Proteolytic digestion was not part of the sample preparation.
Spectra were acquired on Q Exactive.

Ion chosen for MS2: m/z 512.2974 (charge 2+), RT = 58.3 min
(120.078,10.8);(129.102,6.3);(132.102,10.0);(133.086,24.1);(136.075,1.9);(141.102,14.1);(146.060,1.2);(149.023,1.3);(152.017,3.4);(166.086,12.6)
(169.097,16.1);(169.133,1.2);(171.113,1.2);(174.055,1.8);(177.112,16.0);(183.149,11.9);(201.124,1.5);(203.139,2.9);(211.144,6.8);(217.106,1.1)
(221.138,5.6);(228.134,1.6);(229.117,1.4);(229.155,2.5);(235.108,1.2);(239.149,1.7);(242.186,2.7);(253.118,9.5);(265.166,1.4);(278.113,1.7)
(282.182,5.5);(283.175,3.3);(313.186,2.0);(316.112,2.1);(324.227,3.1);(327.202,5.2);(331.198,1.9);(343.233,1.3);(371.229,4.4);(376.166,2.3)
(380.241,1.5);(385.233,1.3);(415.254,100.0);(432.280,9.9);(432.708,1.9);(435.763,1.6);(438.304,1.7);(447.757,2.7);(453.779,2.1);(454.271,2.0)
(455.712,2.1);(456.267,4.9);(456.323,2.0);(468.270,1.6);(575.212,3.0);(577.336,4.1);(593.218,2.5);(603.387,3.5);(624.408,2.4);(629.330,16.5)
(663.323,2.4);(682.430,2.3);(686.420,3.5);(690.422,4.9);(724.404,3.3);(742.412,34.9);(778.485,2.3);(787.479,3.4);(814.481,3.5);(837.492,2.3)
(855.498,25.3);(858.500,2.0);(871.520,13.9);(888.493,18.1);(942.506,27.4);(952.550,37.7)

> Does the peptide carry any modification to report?
The answer is no.

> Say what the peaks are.
166.086 is y1+, 253.118 is y2+, 629.330 is y5+, 742.412 is y6+, 855.498 is y7+, 952.550 is y8+, 169.097 is b2+, 282.182 is b3+, 624.408 is b6+, 235.108 is y2-H2O+, 724.404 is y6-H2O+, 837.492 is y7-H2O+, 468.270 is y8-NH3++, 141.102 is a2+, 324.227 is PLL internal, 343.233 is LKT internal

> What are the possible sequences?
APLLKTFSF, confident, 99%

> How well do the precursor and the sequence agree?
We calculate m/z 512.2973, so the error is +0.2 ppm.

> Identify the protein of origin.
Ornithine decarboxylase antizyme 2 (OAZ2, O95190), residues 147 to 155.